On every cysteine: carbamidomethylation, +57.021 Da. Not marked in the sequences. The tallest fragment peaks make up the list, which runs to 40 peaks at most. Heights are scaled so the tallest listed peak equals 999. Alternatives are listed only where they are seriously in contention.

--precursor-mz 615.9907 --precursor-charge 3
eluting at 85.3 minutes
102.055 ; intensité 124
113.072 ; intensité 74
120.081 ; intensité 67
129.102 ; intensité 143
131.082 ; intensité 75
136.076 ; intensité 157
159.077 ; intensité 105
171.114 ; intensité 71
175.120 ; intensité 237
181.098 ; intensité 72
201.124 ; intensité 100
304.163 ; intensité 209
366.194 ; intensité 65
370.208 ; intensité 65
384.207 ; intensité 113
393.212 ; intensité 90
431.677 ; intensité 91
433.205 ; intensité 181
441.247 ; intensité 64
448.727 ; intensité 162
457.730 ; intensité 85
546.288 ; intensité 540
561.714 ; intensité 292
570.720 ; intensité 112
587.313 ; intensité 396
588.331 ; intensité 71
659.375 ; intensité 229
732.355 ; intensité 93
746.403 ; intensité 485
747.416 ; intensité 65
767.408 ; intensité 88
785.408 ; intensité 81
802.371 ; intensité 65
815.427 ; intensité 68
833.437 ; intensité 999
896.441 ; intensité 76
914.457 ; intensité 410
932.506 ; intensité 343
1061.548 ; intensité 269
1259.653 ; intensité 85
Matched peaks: immonium E at 102.055 | a2 at 131.082 | b2 at 159.077 | y1 at 175.120 | int. SI at 201.124 | y2 at 304.163 | b4-H2O at 370.208 | b8-H2O++ at 384.207 | b8++ at 393.212 | y3 at 433.205 | b5-H2O at 441.247 | b9-H2O++ at 448.727 | b9++ at 457.730 | y4 at 546.288 | b6 at 587.313 | y5 at 659.375 | y6 at 746.403 | b8-H2O at 767.408 | b8 at 785.408 | y7-H2O at 815.427 | y7 at 833.437 | b9-H2O at 896.441 | b9 at 914.457 | y8 at 932.506 | y9 at 1061.548 | y11 at 1259.653
Proposed peptide: ASTKAQPTEVSSILEER, probability 99%
Modified residues: none
Chemical formula: C77H132N22O30
Precursor error: +1.2 ppm
Matched intensity: 80%
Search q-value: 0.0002

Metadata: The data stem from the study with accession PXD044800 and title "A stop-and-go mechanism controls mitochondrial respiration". Source species: Saccharomyces cerevisiae. Mitochondria solubilised in digitonin for blue-native PAGE slices, or in Laemmli buffer for SDS-PAGE sections; in-gel tryptic digestion; nano-LC C18 reversed phase; Orbitrap Exploris 480, positive mode, data-dependent HCD MS/MS, label-free. Experimental condition: material: mitochondria. Cleavage enzyme: trypsin. Run on Orbitrap Exploris 480.